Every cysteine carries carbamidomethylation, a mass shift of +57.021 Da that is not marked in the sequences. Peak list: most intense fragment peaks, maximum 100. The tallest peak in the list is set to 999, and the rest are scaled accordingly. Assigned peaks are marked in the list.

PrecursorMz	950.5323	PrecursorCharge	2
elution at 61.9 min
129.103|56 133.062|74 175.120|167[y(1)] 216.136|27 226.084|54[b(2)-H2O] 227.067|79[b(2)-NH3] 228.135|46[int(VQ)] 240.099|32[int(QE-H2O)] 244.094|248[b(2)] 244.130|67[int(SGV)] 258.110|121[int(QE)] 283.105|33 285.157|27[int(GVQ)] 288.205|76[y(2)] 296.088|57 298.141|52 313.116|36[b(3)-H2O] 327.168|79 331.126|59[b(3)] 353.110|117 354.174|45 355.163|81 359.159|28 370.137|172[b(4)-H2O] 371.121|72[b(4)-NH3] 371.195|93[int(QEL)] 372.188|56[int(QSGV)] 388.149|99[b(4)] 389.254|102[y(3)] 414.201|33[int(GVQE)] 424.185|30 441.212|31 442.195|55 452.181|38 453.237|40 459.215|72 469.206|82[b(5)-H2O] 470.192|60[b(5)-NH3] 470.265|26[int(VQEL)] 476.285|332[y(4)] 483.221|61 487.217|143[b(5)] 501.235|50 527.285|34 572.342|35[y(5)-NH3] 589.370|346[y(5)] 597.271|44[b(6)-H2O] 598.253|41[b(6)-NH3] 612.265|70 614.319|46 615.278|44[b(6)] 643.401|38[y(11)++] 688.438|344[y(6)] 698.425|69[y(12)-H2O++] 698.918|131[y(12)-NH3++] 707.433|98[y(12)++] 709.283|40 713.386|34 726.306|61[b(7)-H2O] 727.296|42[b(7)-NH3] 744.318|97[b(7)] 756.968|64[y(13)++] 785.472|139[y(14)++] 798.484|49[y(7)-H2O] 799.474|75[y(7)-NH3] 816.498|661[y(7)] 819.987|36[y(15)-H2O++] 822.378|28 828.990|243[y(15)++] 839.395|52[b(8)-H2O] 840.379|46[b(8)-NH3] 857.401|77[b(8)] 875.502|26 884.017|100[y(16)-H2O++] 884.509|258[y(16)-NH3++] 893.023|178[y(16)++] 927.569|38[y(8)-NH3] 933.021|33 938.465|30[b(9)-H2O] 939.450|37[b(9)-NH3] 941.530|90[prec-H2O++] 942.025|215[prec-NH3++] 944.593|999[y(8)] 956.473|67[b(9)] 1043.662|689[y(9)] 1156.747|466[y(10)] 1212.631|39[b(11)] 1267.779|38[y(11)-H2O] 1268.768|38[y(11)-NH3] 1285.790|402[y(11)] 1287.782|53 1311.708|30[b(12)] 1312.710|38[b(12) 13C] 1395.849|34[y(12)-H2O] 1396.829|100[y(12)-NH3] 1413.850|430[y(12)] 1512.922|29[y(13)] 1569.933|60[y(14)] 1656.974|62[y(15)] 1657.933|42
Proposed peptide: DQSGVQELVKQVLSTLR
Confidence: 0.99
Molecular formula: C81H142N24O28; Theoretical neutral mass: 1899.0425 Da; Cleavages seen: 16 of 16; Protein: Armadillo repeat-containing protein 6 (ARMC6, Q6NXE6); Location: 336-352

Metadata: The biological source of the sample is Homo sapiens. Enzyme used for proteolysis: trypsin. Fragmentation by HCD.